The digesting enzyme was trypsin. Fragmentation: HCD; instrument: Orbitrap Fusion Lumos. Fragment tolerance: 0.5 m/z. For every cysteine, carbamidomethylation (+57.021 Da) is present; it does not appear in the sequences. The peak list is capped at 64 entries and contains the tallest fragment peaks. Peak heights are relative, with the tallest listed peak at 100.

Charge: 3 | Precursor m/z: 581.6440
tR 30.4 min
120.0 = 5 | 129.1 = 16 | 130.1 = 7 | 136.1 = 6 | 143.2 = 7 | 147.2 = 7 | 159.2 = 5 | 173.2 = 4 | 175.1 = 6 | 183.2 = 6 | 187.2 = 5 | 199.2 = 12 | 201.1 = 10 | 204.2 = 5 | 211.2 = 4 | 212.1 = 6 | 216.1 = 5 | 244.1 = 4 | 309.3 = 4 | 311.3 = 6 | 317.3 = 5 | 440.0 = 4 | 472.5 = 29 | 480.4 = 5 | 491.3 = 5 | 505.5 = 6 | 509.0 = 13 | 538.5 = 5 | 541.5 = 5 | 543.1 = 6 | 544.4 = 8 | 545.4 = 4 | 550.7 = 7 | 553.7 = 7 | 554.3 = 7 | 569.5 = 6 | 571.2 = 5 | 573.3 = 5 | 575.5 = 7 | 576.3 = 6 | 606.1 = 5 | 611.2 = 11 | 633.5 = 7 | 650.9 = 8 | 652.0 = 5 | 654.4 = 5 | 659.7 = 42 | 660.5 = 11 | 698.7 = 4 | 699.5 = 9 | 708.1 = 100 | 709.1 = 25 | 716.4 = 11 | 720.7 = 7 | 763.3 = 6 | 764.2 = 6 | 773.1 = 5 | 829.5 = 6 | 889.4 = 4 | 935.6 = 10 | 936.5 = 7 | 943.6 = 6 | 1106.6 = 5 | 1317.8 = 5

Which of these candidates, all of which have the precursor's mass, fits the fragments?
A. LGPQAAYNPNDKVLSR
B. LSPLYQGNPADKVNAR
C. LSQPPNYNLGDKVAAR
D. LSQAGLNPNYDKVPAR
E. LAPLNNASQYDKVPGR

C, sequence LSQPPNYNLGDKVAAR. Compare the matched b and y ions: 2 for A, 3 for B, 15 for C, 4 for D and 3 for E.

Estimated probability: 0.99
Annotated peaks: {"Imm-Y": 136.1, "y3^2+": 159.2, "a2": 173.2, "y1": 175.1, "b2": 201.1, "y3": 317.3, "y9^2+ or y13^3+": 472.5, "y14-18^3+": 509.0, "y5": 544.4, "y11^2+": 611.2, "y12^2+": 659.7, "y13^2+": 708.1, "y7": 716.4, "y8": 829.5, "y9": 943.6, "y10": 1106.6, "y12": 1317.8}